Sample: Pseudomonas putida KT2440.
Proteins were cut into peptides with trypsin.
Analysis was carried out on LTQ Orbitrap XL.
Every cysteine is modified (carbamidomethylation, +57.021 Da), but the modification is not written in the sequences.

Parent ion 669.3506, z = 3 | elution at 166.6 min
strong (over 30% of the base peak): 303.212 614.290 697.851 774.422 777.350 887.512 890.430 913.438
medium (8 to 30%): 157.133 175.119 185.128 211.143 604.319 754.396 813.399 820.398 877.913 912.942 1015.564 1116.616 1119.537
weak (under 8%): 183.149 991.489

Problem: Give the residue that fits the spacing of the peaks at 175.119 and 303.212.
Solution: The step is 128.093; lysine (K) has residue mass 128.095 and matches it.

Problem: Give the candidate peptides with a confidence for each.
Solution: ERAEQYLTQLGLWDKR
Certainty: 99%

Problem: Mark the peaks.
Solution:
ion	m/z
y6	774.422
y2	303.212
b6	777.350
y7	887.512
b5	614.290
b7	890.430
y1	175.119
y9	1116.616
b9	1119.537
y4	604.319
y8	1015.564
b8	991.489